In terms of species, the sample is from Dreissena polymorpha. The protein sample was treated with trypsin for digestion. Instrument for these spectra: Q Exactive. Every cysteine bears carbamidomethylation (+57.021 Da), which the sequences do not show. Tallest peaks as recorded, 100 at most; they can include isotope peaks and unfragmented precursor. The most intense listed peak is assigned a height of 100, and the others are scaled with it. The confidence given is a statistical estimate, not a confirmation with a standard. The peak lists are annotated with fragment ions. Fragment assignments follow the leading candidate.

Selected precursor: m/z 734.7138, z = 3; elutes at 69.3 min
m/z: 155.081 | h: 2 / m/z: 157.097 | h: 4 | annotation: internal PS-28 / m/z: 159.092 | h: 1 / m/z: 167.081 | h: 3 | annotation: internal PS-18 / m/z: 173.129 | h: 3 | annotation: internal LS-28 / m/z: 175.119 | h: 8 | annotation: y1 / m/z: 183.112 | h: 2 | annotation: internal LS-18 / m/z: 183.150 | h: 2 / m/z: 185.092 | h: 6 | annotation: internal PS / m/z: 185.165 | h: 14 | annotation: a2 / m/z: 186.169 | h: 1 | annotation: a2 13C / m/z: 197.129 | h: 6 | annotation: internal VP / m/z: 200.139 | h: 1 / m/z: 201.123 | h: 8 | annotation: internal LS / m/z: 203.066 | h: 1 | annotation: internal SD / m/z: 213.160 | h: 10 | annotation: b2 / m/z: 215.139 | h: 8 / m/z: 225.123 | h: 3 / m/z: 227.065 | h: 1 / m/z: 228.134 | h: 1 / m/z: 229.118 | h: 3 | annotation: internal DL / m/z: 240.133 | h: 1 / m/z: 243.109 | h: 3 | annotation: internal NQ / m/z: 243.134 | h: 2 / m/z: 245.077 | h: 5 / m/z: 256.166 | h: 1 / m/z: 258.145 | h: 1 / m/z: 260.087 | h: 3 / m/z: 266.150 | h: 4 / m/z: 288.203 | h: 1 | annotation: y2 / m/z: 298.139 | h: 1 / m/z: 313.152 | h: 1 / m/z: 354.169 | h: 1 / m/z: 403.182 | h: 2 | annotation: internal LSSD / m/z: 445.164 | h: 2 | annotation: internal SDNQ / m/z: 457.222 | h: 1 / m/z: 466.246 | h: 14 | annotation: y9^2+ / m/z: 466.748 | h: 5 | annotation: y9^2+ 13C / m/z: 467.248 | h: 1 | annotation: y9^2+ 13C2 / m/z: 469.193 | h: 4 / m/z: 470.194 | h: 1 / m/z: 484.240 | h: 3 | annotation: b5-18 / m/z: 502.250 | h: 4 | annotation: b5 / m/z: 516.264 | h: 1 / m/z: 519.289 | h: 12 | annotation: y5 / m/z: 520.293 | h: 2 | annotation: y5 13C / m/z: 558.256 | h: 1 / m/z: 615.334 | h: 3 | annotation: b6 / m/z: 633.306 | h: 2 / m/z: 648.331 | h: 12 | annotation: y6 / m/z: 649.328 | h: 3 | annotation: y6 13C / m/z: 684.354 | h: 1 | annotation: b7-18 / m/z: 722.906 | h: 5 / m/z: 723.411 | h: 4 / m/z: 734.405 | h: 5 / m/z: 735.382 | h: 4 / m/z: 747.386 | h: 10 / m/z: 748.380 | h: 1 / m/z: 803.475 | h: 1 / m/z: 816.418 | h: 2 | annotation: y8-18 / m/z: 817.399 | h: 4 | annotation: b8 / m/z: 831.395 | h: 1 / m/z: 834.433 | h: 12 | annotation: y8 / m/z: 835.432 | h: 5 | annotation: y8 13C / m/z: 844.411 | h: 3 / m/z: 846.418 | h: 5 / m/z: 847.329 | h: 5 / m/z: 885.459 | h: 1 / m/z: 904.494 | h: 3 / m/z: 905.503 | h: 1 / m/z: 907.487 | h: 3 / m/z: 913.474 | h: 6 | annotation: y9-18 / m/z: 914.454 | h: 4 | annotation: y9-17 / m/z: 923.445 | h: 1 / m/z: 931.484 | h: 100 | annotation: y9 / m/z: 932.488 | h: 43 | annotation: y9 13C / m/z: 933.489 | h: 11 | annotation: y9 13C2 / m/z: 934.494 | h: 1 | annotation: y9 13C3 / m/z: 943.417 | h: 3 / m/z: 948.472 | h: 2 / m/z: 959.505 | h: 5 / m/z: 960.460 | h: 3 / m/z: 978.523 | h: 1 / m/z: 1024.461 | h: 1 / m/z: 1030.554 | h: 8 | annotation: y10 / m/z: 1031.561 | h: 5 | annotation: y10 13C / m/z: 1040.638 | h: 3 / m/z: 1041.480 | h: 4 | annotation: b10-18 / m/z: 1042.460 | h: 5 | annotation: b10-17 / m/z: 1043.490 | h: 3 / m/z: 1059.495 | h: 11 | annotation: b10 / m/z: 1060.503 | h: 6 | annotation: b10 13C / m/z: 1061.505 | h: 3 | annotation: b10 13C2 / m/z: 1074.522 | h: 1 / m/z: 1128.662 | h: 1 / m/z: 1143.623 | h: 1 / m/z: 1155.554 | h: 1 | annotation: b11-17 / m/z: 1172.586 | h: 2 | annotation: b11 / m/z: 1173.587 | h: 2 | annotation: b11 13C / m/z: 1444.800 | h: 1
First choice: VLSSDLSDNQLVPSVEGSSIR - confident, 99%
Modified residues: none
Formula: C92H156N26O36
Calculated mass: 2201.1176 Da
Precursor mass error: +0.9 ppm
Intensity explained: 74%
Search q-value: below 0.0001
Species: Dreissena polymorpha
Observed mass: 2201.120 Da